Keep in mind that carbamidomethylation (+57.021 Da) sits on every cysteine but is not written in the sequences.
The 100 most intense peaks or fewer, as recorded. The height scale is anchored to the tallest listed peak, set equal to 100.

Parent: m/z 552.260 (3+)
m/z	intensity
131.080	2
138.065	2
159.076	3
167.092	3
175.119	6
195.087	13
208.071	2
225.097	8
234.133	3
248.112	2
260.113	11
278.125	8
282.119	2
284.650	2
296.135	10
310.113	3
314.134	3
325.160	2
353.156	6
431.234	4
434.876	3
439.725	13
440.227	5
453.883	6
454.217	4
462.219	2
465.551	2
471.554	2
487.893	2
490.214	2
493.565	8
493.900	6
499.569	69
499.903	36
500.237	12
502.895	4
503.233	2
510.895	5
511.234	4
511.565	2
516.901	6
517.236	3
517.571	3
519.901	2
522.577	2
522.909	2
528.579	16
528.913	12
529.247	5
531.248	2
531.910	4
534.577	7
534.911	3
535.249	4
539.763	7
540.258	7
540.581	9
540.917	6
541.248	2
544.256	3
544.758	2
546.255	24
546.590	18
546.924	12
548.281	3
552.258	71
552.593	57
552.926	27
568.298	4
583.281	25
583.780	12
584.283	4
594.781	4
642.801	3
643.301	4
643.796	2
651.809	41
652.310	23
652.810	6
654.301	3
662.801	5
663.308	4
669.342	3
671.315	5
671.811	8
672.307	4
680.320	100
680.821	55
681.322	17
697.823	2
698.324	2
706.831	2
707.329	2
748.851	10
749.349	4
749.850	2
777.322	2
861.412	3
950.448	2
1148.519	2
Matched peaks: 175.119 [y1 +R]; 548.281 [y5]; 439.725 [y8^2 +SSR]; 539.763 [y10^2 +AE]; 583.281 [y11^2 +S]; 651.809 [y12^2 +H]; 680.320 [y13^2 +G]; 453.883 [y13^3]; 748.851 [y14^2 +H]; 499.569 [y14^3]; 528.579 [y15^3 +S]; 159.076 [b2 +AS]; 296.135 [b3 +H]; 353.156 [b4 +G]; 490.214 [b5 +H]; 777.322 [b8 +SAE]; 531.248 [y5-NH3]; 861.412 [y8-NH3]; 1148.519 [y11-NH3]; 642.801 [y12-H2O^2]; 643.301 [y12-NH3^2]; 671.315 [y13-H2O^2]; 671.811 [y13-NH3^2]; 278.125 [b3-H2O]; 131.080 [a2]; 325.160 [a4]; 462.219 [a5]; 546.255 [parent-H2O^3]; 552.258 [parent^3]; 167.092 [int(HG-CO)]; 195.087 [int(HG)]; 225.097 [int(SH)]; 282.119 [int(SHG)]; 440.227 [y8^2 M+1]; 454.217 [y13^3 M+1]; 499.903 [y14^3 M+1]; 500.237 [y14^3 M+2]; 528.913 [y15^3 M+1]; 529.247 [y15^3 M+2]; 546.590 [parent-H2O^3 M+1]; 546.924 [parent-H2O^3 M+2]; 552.593 [parent^3 M+1]; 552.926 [parent^3 M+2]; 583.780 [y11^2 M+1]; 584.283 [y11^2 M+2]; 652.310 [y12^2 M+1]; 652.810 [y12^2 M+2]; 672.307 [y13-NH3^2 M+1]; 680.821 [y13^2 M+1]; 681.322 [y13^2 M+2]; 749.349 [y14^2 M+1]; 749.850 [y14^2 M+2]
Potential peptides: {"ASHGHSAESSRQSGTR": 0.99}
Elemental formula: C63H103N27O26
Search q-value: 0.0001
Protein: Filaggrin (FLG, P20930)
Location: 1641-1656
Protein's organism: Homo sapiens

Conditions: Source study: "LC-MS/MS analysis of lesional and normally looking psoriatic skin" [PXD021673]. The sample is from Homo sapiens. The sample: material: healthy skin; clinical group: healthy volunteer. Digestion: trypsin. Acquisition details: instrument Q Exactive, fragmentation HCD.